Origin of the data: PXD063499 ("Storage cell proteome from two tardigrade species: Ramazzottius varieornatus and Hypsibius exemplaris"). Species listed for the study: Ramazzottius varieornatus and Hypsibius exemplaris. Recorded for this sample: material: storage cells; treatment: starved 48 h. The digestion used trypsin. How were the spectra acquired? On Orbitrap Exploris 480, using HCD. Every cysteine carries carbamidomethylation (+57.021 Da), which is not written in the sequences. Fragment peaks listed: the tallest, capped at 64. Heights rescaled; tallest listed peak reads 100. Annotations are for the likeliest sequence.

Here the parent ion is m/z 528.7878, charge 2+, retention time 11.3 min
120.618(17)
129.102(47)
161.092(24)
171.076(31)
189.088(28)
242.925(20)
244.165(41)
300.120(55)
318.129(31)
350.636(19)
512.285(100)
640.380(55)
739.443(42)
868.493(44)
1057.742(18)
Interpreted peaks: [(244.17, "y2"), (512.29, "y5"), (640.38, "y6"), (739.44, "y7"), (868.49, "y8"), (189.09, "b2"), (318.13, "b3"), (129.10, "y1-H2O"), (171.08, "b2-H2O"), (300.12, "b3-H2O"), (161.09, "a2")]
Peptide call: STEVKPGNPK
Match confidence: 99%
Could also be: none close
Modifications: none | Monoisotopic mass: 1055.5611 Da | Mass error: -0.1 ppm | Intensity explained: 87% | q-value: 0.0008 | Observed mass: 1055.561 Da | Order not shown by the fragments: S1-T2, P6-N8, P9-K10